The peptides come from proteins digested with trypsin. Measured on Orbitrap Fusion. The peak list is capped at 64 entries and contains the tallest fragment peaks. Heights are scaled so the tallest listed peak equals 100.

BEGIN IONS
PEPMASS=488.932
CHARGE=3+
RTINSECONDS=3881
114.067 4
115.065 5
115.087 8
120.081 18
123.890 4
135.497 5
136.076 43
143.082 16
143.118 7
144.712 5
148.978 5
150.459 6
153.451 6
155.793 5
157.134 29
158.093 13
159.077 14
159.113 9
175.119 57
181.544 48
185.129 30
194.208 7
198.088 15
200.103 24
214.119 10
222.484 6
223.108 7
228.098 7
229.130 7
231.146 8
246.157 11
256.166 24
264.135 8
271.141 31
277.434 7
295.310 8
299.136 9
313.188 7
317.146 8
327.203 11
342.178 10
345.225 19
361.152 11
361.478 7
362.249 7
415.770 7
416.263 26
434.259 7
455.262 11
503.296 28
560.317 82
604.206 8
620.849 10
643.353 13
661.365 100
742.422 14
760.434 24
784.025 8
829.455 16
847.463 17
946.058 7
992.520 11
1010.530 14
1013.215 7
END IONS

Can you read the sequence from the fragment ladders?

The precursor's neutral mass is 1463.774 Da, given m/z 488.932 and charge 3+.

y ladder from the C-terminus, baseline water + proton = 19.018:
y1 175.119: +156.101 = R
y2 246.157: +71.038 = A
y3 345.225: +99.068 = V
y4 416.263: +71.038 = A
y5 503.296: +87.033 = S
y6 560.317: +57.021 = G
y7 661.365: +101.048 = T
y8 760.434: +99.069 = V
y9 847.463: +87.029 = S
y10 1010.530: +163.067 = Y
End of the y ladder to MH+: 454.25 = a gap (residues unknown)

b series, read from the N-terminus, starting from a proton (1.007):
b2 185.129: +184.122 = a gap that fits A + L/I (order open)
b3 256.166: +71.037 = A
b4 327.203: +71.037 = A
b5 455.262: +128.059 = Q

Together the steps give <184.122>AAQYSVTGSAVAR, with each open stretch written as its mass.

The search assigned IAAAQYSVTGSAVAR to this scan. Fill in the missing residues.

184.122: IA, 184.121 by calculation
Its calculated mass is 1463.773 Da, and the precursor gives 1463.774.

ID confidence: very strong, 99%
Peaks accounted for: 175.119 = y1, 246.157 = y2, 345.225 = y3, 416.263 = y4, 503.296 = y5, 560.317 = y6, 661.365 = y7, 760.434 = y8, 847.463 = y9, 1010.530 = y10, 185.129 = b2, 256.166 = b3, 327.203 = b4, 455.262 = b5, 158.093 = y1-NH3, 229.130 = y2-NH3, 643.353 = y7-H2O, 742.422 = y8-H2O, 829.455 = y9-H2O, 992.520 = y10-H2O, 157.134 = a2, 115.087 = internal AA-CO, 143.082 = internal AA, 159.077 = internal TG, 200.103 = internal AQ, 214.119 = internal AAA, 271.141 = internal AAQ, 317.146 = internal TGSA, 342.178 = internal AAAQ, 136.076 = imm(Y)